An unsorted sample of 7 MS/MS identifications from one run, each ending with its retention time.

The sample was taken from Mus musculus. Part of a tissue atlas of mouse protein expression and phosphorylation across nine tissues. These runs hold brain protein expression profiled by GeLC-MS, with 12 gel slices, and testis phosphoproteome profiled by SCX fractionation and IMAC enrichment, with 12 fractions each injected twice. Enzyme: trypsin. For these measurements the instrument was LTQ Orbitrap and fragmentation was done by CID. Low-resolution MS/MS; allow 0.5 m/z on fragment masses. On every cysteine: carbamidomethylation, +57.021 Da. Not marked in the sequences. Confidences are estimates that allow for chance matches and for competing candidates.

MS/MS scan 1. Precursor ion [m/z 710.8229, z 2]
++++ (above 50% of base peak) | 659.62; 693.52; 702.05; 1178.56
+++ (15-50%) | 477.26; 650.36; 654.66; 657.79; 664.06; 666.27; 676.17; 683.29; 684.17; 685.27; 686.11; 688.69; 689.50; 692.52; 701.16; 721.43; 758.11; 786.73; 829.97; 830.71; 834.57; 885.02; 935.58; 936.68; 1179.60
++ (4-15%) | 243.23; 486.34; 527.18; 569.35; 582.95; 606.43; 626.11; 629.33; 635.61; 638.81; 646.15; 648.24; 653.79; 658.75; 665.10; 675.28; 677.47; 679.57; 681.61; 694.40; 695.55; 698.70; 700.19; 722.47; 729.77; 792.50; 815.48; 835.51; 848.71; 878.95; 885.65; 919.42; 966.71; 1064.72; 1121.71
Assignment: NQGGETLDECGLK
Confidence: near certain, 99%
Competing matches: -
Fragment assignments: y4 477.26 | y5 606.43 | y6 721.43 | y7 834.57 | y8 935.58 | y9 1064.72 | y10 1121.71 | y11 1178.56 | b2 243.23 | b5 486.34 | b8 815.48 | b6-H2O 569.35 | p-H2O^2 702.05 | y6+i 722.47 | y8+i 936.68 | y11+i 1179.60
RT: 33.3 min

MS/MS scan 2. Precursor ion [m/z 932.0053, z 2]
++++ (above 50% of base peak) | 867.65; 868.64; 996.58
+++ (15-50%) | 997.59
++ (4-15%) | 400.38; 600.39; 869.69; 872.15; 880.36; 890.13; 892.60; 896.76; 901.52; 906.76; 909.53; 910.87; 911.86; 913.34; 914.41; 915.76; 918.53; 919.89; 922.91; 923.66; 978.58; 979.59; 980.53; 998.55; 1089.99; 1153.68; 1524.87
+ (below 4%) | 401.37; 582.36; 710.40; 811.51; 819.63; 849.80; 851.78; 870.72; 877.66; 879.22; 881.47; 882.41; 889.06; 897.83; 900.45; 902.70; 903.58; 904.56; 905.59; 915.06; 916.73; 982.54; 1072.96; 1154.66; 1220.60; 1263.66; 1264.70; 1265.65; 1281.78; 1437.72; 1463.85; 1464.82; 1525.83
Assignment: KPISGVQGNDPGISLPQR
Confidence: near certain, 99%
Competing matches: -
Fragment assignments: y3 400.38 | y5 600.39 | y8 867.65 | y9 982.54 | y11 1153.68 | y12 1281.78 | y15 1524.87 | y16^2 819.63 | b10 996.58 | b15 1463.85 | y12-NH3 1264.70 | b10-H2O 978.58 | p-H2O^2 922.91 | y8+i 868.64 | b10+i 997.59 | y11+i 1154.66 | y12-NH3+i 1265.65 | b15+i 1464.82 | y15+i 1525.83
RT: 42.6 min

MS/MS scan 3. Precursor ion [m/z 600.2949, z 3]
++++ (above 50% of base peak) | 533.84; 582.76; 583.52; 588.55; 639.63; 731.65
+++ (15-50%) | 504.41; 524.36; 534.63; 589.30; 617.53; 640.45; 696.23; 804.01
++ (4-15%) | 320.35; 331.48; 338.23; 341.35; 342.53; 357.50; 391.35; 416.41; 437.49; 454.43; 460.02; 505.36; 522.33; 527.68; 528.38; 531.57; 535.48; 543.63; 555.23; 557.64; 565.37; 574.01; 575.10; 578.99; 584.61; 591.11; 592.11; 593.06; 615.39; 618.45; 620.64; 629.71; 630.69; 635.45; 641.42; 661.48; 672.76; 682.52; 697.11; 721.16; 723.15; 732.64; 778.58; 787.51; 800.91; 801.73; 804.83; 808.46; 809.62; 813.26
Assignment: EAHAILPMQFHSFDR
Confidence: near certain, 99%
Competing matches: -
Fragment assignments: y3 437.49 | y4 524.36 | y5 661.48 | y6 808.46 | y9^2 582.76 | y10^2 639.63 | y11^2 696.23 | y12^2 731.65 | y13^3 533.84 | y14^3 557.64 | b3 338.23 | b5 522.33 | b6 635.45 | b14^2 813.26 | b3-H2O 320.35 | b4-H2O 391.35 | b6-H2O 617.53 | b13^3 or b5-H2O 504.41 | b6-H2O+i 618.45 | y6+i 809.62
RT: 54.4 min

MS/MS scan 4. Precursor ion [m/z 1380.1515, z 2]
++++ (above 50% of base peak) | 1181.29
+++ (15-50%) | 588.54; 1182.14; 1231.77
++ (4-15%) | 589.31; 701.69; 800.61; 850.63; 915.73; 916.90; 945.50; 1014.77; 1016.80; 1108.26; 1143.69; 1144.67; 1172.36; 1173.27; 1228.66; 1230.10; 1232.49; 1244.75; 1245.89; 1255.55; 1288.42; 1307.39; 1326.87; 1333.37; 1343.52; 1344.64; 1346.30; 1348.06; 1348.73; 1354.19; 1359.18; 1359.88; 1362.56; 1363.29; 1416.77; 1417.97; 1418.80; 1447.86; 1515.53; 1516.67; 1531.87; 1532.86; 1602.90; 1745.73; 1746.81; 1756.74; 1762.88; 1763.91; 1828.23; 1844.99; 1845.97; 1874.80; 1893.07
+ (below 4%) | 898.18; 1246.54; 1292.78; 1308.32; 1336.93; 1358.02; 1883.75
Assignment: ALLTPQDEECADGDTEVDVIAEQLK
Confidence: near certain, 99%
Competing matches: -
Fragment assignments: y5 588.54 | y6 701.69 | y7 800.61 | y8 915.73 | y9 1014.77 | y10 1143.69 | y11 1244.75 | y12 1359.88 | y13 1416.77 | y14 1531.87 | y15 1602.90 | y16 1762.88 | y21^2 1181.29 | y22^2 1231.77 | y23^2 1288.42 | b11 1228.66 | b12 1343.52 | b17 1844.99 | b8-H2O 850.63 | y8+i 916.90 | y11+i 1245.89 | b12+i 1344.64 | y16+i 1763.91 | b17+i 1845.97
RT: 69.5 min

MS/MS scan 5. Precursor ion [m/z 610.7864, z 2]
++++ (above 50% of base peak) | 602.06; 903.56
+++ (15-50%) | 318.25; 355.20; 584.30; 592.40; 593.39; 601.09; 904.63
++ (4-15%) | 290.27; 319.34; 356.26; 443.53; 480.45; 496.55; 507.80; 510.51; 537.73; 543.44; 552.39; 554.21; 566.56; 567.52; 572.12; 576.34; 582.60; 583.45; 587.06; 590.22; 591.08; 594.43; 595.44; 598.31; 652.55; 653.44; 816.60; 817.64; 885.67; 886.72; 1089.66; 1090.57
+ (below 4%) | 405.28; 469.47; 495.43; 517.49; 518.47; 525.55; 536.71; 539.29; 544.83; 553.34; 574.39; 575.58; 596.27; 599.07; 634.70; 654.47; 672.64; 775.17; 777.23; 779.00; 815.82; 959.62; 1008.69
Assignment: MWSYTYLEK
Confidence: near certain, 98%
Competing matches: -
Fragment assignments: y4 552.39 | y5 653.44 | y6 816.60 | y7 903.56 | y8 1089.66 | b2 318.25 | b3 405.28 | y7-H2O^2 443.53 | a2 290.27 | p-H2O^2 602.06 | y5+i 654.47 | y6+i 817.64 | y7+i 904.63 | y8+i 1090.57
RT: 55.5 min

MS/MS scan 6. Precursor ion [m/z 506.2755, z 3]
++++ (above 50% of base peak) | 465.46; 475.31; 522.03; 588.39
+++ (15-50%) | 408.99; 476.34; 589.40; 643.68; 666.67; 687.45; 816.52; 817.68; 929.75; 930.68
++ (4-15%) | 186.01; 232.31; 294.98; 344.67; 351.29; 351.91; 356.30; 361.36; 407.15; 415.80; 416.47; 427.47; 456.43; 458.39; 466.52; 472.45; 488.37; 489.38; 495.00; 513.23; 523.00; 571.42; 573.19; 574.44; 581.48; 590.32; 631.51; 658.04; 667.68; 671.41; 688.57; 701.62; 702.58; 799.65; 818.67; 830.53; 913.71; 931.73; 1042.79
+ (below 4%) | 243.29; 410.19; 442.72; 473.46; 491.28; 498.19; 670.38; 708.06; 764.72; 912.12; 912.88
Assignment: NAGLAFIELINEGR
Confidence: near certain, 99%
Competing matches: -
Fragment assignments: y2 232.31 | y3 361.36 | y4 475.31 | y5 588.39 | y5^2 294.98 | y6 701.62 | y6^2 351.29 | y7 830.53 | y7^2 415.80 | y8^2 472.45 | y10^2 581.48 | y12^2 666.67 | b3 243.29 | b4 356.30 | b5 427.47 | b6 574.44 | b7 687.45 | b7^2 344.67 | b8 816.52 | b8^2 408.99 | b9 929.75 | b9^2 465.46 | b10 1042.79 | b10^2 522.03 | b12^2 643.68 | y4-NH3 458.39 | y5-NH3 571.42 | b9-H2O^2 456.43 | y4+i 476.34 | y5+i 589.40 | b7+i 688.57 | b8+i 817.68 | b9+i 930.68
RT: 75.7 min

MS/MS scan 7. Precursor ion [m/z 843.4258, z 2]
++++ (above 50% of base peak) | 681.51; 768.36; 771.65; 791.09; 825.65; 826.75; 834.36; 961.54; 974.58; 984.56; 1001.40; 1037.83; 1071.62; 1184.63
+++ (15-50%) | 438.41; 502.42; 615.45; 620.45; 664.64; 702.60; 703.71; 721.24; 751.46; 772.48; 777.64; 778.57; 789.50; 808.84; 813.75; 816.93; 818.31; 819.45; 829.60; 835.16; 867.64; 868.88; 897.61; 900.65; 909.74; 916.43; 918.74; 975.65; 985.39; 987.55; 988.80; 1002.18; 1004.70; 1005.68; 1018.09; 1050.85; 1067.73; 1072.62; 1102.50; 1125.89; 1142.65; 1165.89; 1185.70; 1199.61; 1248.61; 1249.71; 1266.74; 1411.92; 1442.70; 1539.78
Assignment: LAFAVLSSESDQYQK
Confidence: near certain, 99%
Competing matches: -
Fragment assignments: y3 438.41 | y5 681.51 | y6 768.36 | y7 897.61 | y8 984.56 | y9 1071.62 | y10 1184.63 | b5 502.42 | b6 615.45 | b7 702.60 | b8 789.50 | b9 918.74 | b12 1248.61 | b13 1411.92 | b14 1539.78 | y11-NH3 1266.74 | b9-H2O 900.65 | p-H2O^2 834.36 | y8+i 985.39 | y9+i 1072.62 | y10+i 1185.70 | b12+i 1249.71
RT: 56.9 min